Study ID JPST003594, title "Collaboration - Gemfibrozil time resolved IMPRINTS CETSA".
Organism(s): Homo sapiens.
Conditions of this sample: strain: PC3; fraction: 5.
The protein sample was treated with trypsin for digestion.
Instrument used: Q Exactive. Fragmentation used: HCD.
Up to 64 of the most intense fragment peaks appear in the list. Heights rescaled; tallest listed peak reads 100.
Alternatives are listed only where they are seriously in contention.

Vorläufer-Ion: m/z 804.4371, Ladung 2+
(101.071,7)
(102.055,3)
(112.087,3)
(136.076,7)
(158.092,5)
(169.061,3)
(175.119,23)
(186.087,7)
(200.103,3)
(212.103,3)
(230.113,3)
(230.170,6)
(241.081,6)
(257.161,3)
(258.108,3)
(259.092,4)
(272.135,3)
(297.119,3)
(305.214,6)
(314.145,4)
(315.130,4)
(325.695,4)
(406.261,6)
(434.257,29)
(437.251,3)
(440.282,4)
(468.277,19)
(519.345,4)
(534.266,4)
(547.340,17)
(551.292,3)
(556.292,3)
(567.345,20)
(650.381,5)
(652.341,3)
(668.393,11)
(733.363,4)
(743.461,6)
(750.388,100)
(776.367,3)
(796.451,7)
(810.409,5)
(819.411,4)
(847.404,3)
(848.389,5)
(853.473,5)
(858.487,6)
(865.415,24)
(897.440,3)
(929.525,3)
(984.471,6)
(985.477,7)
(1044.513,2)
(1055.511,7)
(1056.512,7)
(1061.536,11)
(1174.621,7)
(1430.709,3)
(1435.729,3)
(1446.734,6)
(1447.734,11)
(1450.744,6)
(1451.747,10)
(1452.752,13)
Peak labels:
101.071: immonium Q
102.055: immonium E
112.087: immonium R-NH3
136.076: immonium Y
158.092: y1-NH3
175.119: y1
200.103: int AQ
257.161: y2-NH3
305.214: tag ion
314.145: int AQN
315.130: int N(deam)AQ
406.261: a1
434.257: b1
437.251: y3
519.345: a2
534.266: y4-NH3
547.340: b2
551.292: y4
733.363: y6-NH3
743.461: b4
750.388: y6
848.389: y7-NH3
858.487: b5
865.415: y7
929.525: b6
1044.513: y9-NH3
1061.536: y9
1174.621: y10
Top hit: (tmtpro)-ELPVN(deam)AQNYVR - 0.99
PTMs: a TMTpro tag on the N-terminus and deamidation on N5 | Molecular formula: C65[13C]7H115N17[15N]2O22 | Mass error: -2.7 ppm | Bond coverage: 8 of 10 | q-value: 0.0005 | Organism: Homo sapiens